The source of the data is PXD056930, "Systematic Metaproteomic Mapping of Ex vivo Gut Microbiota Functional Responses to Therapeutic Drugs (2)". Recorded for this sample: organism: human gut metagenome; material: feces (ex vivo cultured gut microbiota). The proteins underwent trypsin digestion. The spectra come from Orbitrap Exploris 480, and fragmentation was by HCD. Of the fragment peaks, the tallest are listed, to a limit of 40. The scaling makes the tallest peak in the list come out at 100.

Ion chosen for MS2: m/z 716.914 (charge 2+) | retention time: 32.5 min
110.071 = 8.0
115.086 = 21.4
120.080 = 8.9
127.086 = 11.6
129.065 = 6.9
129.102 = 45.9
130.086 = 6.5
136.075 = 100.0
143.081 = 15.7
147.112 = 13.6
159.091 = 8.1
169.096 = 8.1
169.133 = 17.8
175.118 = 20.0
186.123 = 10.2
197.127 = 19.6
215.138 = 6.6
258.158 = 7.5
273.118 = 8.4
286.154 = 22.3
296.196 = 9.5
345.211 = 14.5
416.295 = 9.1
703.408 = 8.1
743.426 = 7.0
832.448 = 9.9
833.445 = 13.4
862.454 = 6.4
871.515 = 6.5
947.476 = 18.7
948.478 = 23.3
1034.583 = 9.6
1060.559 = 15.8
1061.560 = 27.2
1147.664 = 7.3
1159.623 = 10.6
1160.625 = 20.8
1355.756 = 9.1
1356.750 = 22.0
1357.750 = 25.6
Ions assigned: 147.112: y1, 345.211: y3, 743.426: y7, 871.515: y8, 1034.583: y9, 1147.664: y10, 286.154: b2, 129.102: y1-H2O, 130.086: y1-NH3, 258.158: a2, 136.075: immonium Y, 159.091: immonium W
Ranking:
1) VWIYKGEVLPTK, probability 99%
Mods: none; Formula: C70H109N15O17; Calculated mass: 1431.8126 Da; Intensity explained: 39%; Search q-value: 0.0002; Residues the ladder does not order: V1-W2, G6-L9, P10-T11